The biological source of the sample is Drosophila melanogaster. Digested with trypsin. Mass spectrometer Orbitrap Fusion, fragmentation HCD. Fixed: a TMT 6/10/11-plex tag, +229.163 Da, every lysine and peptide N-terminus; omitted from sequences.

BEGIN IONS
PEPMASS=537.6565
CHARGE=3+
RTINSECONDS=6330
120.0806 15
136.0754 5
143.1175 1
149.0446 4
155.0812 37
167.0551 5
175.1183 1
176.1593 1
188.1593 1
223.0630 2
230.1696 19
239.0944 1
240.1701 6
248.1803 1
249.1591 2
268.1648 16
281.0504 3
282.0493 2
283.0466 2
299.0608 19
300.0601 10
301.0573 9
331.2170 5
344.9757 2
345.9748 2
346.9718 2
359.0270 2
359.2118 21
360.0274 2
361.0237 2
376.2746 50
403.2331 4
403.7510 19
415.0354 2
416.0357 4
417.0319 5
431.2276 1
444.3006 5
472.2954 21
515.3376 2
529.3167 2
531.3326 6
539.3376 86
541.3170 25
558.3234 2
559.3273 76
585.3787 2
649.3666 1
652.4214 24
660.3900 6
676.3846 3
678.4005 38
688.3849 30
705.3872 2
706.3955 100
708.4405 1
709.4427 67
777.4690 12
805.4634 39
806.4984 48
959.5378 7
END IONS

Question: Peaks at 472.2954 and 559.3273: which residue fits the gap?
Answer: Here the gap is 87.0319, a match for serine (S) with its residue mass of 87.0320.

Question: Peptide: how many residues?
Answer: 10 residues.

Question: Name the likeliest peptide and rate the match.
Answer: EISFVPGLYK 0.99

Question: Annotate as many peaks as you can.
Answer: {"imm. F": 120.0806, "imm. Y": 136.0754, "internal-PG": 155.0812, "tag ion": 230.1696, "internal-PGL": 268.1648, "a1": 331.2170, "b1": 359.2118, "y1": 376.2746, "y5 2+": 403.7510, "internal-SFVP": 431.2276, "a2": 444.3006, "b2": 472.2954, "a3": 531.3326, "y2": 539.3376, "b3-H2O": 541.3170, "b3": 559.3273, "y3": 652.4214, "a4": 678.4005, "b4-H2O": 688.3849, "b4": 706.3955, "y4": 709.4427, "a5": 777.4690, "b5": 805.4634, "y5": 806.4984, "b7": 959.5378}

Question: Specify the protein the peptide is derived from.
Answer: DNA topoisomerase 2 (Top2, P15348), residues 55 to 64.